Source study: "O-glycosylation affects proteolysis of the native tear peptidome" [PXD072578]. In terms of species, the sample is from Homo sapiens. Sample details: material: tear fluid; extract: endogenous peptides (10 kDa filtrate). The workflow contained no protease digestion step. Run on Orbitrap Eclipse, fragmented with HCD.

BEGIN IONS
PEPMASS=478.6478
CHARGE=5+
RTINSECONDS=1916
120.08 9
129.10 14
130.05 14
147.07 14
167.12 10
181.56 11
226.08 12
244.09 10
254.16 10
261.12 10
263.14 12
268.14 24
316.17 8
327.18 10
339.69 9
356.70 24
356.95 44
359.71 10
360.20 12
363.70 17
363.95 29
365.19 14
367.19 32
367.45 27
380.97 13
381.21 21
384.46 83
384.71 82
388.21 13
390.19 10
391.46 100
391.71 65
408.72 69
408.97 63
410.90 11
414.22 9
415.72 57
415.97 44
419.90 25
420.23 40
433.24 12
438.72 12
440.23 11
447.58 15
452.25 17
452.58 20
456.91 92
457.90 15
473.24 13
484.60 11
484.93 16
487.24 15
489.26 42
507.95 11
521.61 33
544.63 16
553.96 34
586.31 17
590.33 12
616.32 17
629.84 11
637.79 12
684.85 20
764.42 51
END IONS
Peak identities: 120.08 -> imm. F | 130.05 -> y1-NH3 | 147.07 -> y1 | 244.09 -> y2-NH3 | 261.12 -> y2 | 268.14 -> b2 | 363.70 -> b7-H2O²⁺ | 365.19 -> b3 | 456.91 -> b12³⁺ | 489.26 -> b13³⁺ | 521.61 -> b14³⁺ | 553.96 -> b15³⁺ | 586.31 -> b16³⁺ | 590.33 -> b5 | 616.32 -> b11²⁺ | 684.85 -> b12²⁺
Matches:
  [-17.0265]-QRPPKPGGHHRHPPPPPFQNQ (99%)
Elemental formula: C108H157N37O26
Precursor error: -3.1 ppm
Explained intensity: 23%
Bond coverage: 11 of 20
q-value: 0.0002
From protein: Proline-rich protein 4 (PRR4, Q16378)
Species: Homo sapiens
Order not fixed by the main ion series: Q1-R2, P4-K5, P6-R11, P17-Q19